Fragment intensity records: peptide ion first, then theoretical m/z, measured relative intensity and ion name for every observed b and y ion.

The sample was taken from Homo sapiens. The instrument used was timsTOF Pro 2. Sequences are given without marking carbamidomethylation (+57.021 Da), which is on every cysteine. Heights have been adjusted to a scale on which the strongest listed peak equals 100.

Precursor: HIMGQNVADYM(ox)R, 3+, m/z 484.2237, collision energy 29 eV
220.110 100 b4 2+
485.218 53 y3
567.271 55 b5
600.245 71 y4
671.282 34 y5
681.314 58 b6
780.382 53 b7

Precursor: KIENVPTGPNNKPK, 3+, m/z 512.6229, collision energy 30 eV
349.203 73 y6 2+
485.272 33 b4
583.320 79 y11 2+
584.340 100 b5
600.346 60 y5
697.399 67 y6
704.383 49 y13 2+
754.421 28 y7
782.441 37 b7
839.462 57 b8
855.468 50 y8
936.515 12 b9
952.521 34 y9
1050.558 5 b10
1051.589 28 y10

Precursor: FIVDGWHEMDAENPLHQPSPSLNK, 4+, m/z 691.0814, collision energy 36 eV
261.156 58 y2
261.160 39 b2
461.272 31 y4
475.255 16 b4
504.267 34 y9 2+
558.253 38 b9 2+
558.325 13 y5
560.809 12 y10 2+
609.336 43 y11 2+
645.357 26 y6
666.357 37 y12 2+
742.409 100 y7
766.397 22 y14 2+
772.827 39 b13 2+
823.910 20 y15 2+
855.415 13 b7
870.468 44 y8
877.896 22 b15 2+
889.431 21 y16 2+
946.425 21 b16 2+
953.952 23 y17 2+
1007.527 31 y9
1022.481 74 y18 2+
1058.981 20 b18 2+
1120.611 11 y10
1144.032 21 y20 2+
1217.664 10 y11
1301.562 7 b11
1331.707 9 y12

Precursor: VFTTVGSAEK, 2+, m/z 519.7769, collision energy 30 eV
276.155 48 y2
347.193 56 y3
348.192 37 b3
434.225 63 y4
491.246 100 y5
590.314 86 y6
691.362 44 y7
692.361 98 b7
792.410 27 y8
939.478 94 y9

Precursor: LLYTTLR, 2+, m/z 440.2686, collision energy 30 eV
288.203 12 y2
389.251 12 y3
490.298 53 y4
491.286 21 b4
653.362 100 y5
705.418 18 b6
766.446 19 y6

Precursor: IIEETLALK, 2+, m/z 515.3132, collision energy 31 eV
331.234 16 y3
444.318 19 y4
545.366 17 y5
674.408 49 y6
699.392 22 b6
770.429 16 b7
803.451 100 y7
916.535 39 y8

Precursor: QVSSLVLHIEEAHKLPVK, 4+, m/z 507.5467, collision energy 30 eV
246.181 44 y2
343.234 51 y3
456.318 61 y4
515.282 73 b5
525.801 38 y9 2+
582.343 77 y10 2+
584.413 53 y5
650.872 100 y11 2+
707.414 35 y12 2+
721.472 65 y6
722.383 20 b13 2+
727.435 36 b7
756.948 49 y13 2+
792.509 15 y7
813.490 74 y14 2+
857.007 85 y15 2+
900.523 39 y16 2+
921.552 25 y8
1050.594 44 y9
1163.678 49 y10

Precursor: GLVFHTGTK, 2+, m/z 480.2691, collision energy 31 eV
248.160 39 y2
305.182 24 y3
406.230 62 y4
543.289 52 y5
554.309 28 b5
655.356 29 b6
690.357 100 y6
712.378 30 b7
789.425 76 y7
813.425 42 b8
902.509 28 y8

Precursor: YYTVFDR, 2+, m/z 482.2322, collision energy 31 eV
290.146 12 y2
327.134 17 b2
428.182 7 b3
437.214 11 y3
536.283 16 y4
637.330 100 y5
800.394 34 y6

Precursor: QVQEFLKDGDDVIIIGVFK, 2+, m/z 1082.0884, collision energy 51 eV
294.181 21 y2
450.271 58 y4
485.235 43 b4
563.355 67 y5
632.304 100 b5
676.439 56 y6
745.388 54 b6
789.523 36 y7
873.483 79 b7
988.510 43 b8
1003.619 53 y9
1160.558 63 b10
1175.667 29 y11
1290.694 30 y12
1374.654 78 b12
1418.789 38 y13
1487.738 39 b13
1531.873 38 y14
1600.822 22 b14

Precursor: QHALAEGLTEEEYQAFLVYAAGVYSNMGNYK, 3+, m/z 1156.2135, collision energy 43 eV
310.176 81 y2
481.241 56 y4
612.281 75 y5
650.326 81 b6
813.356 43 y7
835.886 35 b15 2+
965.963 100 b17 2+
976.419 71 y8
1015.497 19 b18 2+
1132.509 50 y10
1132.547 69 b20 2+
1168.066 61 b21 2+
1203.546 58 y11
1209.060 50 y21 2+
1274.583 73 y12
1437.647 45 y13
1536.715 73 y14